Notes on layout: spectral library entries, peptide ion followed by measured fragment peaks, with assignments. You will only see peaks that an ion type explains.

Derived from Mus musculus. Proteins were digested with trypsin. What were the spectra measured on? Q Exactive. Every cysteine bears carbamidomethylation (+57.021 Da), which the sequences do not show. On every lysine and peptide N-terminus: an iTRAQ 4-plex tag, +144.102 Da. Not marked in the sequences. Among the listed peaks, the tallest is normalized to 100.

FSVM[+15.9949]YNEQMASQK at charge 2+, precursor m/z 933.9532
[136.076, 19] immonium Y
[244.092, 8] internal NE
[264.182, 15] a1
[278.113, 5] internal YN
[291.215, 100] y1
[292.178, 42] b1
[351.215, 8] a2
[361.200, 19] b2-H2O
[372.151, 12] internal NEQ
[379.210, 57] b2
[401.263, 25] y2-H2O
[402.247, 37] y2-NH3
[407.156, 8] internal YNE
[419.273, 34] y2
[425.149, 6] internal M[+15.9949]YN
[450.283, 47] a3
[460.268, 29] b3-H2O
[478.278, 62] b3
[488.294, 8] y3-H2O
[506.305, 89] y3
[559.330, 8] y4-H2O
[561.315, 64] b4-CH4SO
[577.342, 62] y4
[625.313, 38] b4
[708.384, 43] y5
[724.379, 8] b5-CH4SO
[788.378, 6] b5
[818.432, 7] y6-H2O
[819.420, 18] y6-NH3
[836.444, 20] y6
[838.421, 13] b6-CH4SO
[902.424, 7] b6
[947.473, 11] y7-H2O
[965.483, 15] y7
[967.466, 14] b7-CH4SO
[1031.465, 8] b7
[1062.503, 7] y8-NH3
[1079.526, 20] y8
[1095.520, 9] b8-CH4SO
[1225.565, 5] y9-NH3
[1242.581, 11] y9
[1325.624, 10] y10-CH4SO
Confidence: confident

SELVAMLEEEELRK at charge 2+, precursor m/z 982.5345
[145.108, 16] cleaved tag
[204.146, 9] a1
[232.141, 19] b1
[291.214, 28] y1
[333.188, 14] a2
[343.174, 4] b2-H2O
[361.184, 80] b2
[446.273, 29] a3
[474.268, 100] b3
[543.373, 7] y3-NH3
[545.342, 8] a4
[560.400, 18] y3
[573.337, 38] b4
[616.379, 4] a5
[644.375, 39] b5
[689.440, 9] y4
[775.418, 6] b6
[818.481, 8] y5
[947.526, 16] y6
[1076.569, 13] y7
[1189.653, 19] y8
[1320.701, 18] y9
[1391.732, 31] y10
[1473.765, 4] y11-NH3
[1490.800, 17] y11
Confidence: confident

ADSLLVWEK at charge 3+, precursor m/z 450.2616
[102.055, 9] immonium E
[145.108, 23] cleaved tag
[159.092, 74] immonium W
[216.146, 5] b1
[291.215, 100] y1
[295.158, 20] y3-NH3++
[331.174, 27] b2
[390.211, 5] a3
[400.194, 33] b3-H2O
[402.246, 42] y2-H2O
[418.205, 61] b3
[420.257, 60] y2
[503.295, 36] a4
[513.279, 79] b4-H2O
[531.289, 81] b4
[589.310, 5] y3-NH3
[606.338, 50] y3
[616.377, 6] a5
[644.374, 45] b5
[705.407, 10] y4
Confidence: confident

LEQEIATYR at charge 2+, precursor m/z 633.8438
[136.076, 35] immonium Y
[145.108, 77] cleaved tag
[158.093, 20] y1-NH3
[175.119, 85] y1
[230.198, 22] a1
[240.098, 12] internal EQ-H2O
[258.108, 20] internal EQ
[258.193, 32] b1
[321.155, 26] y2-NH3
[338.182, 18] y2
[359.240, 8] a2
[369.140, 11] internal EQE-H2O
[371.192, 14] internal QEI
[387.150, 11] internal EQE
[387.236, 20] b2
[422.203, 12] y3-NH3
[439.229, 12] y3
[493.241, 8] y4-NH3
[500.234, 17] internal EQEI
[510.267, 26] y4
[515.295, 29] b3
[623.352, 51] y5
[625.330, 9] precursor-NH3++
[644.338, 71] b4
[752.394, 32] y6
[757.422, 25] b5
[828.460, 16] b6
[863.426, 17] y7-NH3
[880.453, 60] y7
[991.485, 17] y8-H2O
[1009.495, 100] y8
Confidence: confident

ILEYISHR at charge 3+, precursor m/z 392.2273
[102.055, 8] immonium E
[110.071, 22] immonium H
[112.087, 4] immonium R-NH3
[136.076, 100] immonium Y
[145.108, 42] cleaved tag
[156.592, 8] y2++
[158.092, 16] y1-NH3
[175.119, 74] y1
[197.103, 8] internal SH-CO
[200.109, 5] y3++
[207.087, 4] internal SH-H2O
[225.098, 35] internal SH
[230.198, 13] a1
[258.193, 37] b1
[294.166, 3] y2-H2O
[295.151, 8] y2-NH3
[312.178, 15] y2
[371.277, 20] b2
[381.199, 4] y3-H2O
[382.183, 12] y3-NH3
[399.209, 84] y3
[472.324, 12] a3
[500.320, 52] b3
[512.294, 17] y4
[675.357, 4] y5
Confidence: confident

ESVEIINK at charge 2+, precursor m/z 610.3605
[145.108, 37] cleaved tag
[159.113, 4] internal SV-CO
[187.108, 5] internal SV
[215.139, 3] internal EI-CO
[229.118, 5] internal VE
[243.134, 4] internal EI
[246.156, 30] a1
[274.152, 38] b1
[291.215, 62] y1
[298.140, 5] internal SVE-H2O
[316.150, 13] internal SVE
[333.189, 4] a2
[343.174, 6] b2-H2O
[361.184, 35] b2
[388.231, 18] y2-NH3
[405.258, 81] y2
[429.234, 7] internal SVEI
[432.257, 23] a3
[442.242, 10] b3-H2O
[460.253, 36] b3
[501.315, 4] y3-NH3
[518.342, 61] y3
[561.301, 10] a4
[571.285, 4] b4-H2O
[589.295, 100] b4
[601.356, 13] precursor-H2O++
[631.426, 35] y4
[674.384, 6] a5
[684.368, 4] b5-H2O
[702.380, 42] b5
[742.459, 8] y5-H2O
[743.448, 5] y5-NH3
[760.469, 33] y5
[815.465, 9] b6
[859.538, 12] y6
[946.570, 33] y7
Confidence: confident